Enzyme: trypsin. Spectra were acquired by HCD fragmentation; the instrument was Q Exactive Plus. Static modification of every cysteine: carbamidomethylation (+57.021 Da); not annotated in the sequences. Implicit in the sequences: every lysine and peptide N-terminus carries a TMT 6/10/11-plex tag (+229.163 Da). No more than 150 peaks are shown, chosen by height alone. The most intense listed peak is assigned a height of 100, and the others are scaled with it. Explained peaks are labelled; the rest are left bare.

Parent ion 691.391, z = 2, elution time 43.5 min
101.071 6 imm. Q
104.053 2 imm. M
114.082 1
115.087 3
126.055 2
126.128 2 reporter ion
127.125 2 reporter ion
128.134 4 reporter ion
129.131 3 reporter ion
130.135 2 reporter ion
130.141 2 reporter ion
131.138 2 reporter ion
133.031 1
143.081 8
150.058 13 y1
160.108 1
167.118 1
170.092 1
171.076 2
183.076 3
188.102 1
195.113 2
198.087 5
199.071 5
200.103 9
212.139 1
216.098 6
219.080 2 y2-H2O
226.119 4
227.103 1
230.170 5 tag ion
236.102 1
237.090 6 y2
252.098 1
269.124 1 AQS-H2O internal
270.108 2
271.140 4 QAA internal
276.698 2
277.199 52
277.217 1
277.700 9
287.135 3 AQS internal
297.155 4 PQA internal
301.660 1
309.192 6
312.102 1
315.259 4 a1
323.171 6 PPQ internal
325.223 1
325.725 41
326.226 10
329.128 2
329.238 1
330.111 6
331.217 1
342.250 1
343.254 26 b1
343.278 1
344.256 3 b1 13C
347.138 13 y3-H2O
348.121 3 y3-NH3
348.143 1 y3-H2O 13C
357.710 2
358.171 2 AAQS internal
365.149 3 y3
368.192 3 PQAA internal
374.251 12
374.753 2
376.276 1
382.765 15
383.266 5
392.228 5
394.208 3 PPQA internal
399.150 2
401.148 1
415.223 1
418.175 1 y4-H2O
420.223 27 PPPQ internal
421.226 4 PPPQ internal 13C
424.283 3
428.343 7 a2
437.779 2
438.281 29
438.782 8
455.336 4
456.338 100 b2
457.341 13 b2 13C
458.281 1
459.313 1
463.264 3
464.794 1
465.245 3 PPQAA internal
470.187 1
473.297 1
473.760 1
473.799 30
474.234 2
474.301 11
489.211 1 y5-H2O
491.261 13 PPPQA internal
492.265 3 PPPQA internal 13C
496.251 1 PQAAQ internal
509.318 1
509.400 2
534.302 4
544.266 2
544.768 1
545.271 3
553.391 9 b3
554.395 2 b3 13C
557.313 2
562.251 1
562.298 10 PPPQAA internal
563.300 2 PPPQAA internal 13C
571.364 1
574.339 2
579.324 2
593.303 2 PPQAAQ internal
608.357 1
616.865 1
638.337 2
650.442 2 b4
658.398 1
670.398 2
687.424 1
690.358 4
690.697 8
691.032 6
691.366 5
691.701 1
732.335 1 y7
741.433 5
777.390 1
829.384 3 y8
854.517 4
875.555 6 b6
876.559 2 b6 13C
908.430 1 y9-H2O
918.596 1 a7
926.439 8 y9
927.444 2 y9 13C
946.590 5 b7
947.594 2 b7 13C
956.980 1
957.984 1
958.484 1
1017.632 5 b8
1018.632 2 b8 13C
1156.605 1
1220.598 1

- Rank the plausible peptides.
  LIPPPQAAQSM
Reliability: very high

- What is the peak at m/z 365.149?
  At m/z 365.149 the ion is y3, which denotes the last 3 residues (QSM), charge 1+.

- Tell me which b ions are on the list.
  b1, b2, b3, b4, b6, b7 and b8.

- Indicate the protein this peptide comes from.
  FAD-binding protein (DQK91_10490, A0A6P1ZFW2), residues 213 to 223.

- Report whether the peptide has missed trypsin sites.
  No, none.